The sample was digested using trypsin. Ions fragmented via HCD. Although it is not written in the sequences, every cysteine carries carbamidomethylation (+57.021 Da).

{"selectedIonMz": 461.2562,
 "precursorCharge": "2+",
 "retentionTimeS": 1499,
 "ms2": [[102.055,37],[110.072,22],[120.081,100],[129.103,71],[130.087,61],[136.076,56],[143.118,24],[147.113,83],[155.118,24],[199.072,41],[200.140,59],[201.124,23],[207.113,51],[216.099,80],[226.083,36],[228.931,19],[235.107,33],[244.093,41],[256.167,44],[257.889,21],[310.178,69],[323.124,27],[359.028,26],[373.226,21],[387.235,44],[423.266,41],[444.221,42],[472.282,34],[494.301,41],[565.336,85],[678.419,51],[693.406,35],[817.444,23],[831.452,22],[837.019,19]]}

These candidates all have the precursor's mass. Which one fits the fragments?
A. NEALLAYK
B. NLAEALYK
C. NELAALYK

The peptide is NELAALYK (C).

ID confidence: 0.99
Peak assignments:
| m/z | ion |
|---|---|
| 147.113 | y1 +K |
| 310.178 | y2 +Y |
| 423.266 | y3 +L |
| 494.301 | y4 +A |
| 565.336 | y5 +A |
| 678.419 | y6 +L |
| 244.093 | b2 +NE |
| 129.103 | y1-H2O |
| 130.087 | y1-NH3 |
| 226.083 | b2-H2O |
| 216.099 | a2 |
| 256.167 | int(LAA) |
| 102.055 | imm(E) |
| 136.076 | imm(Y) |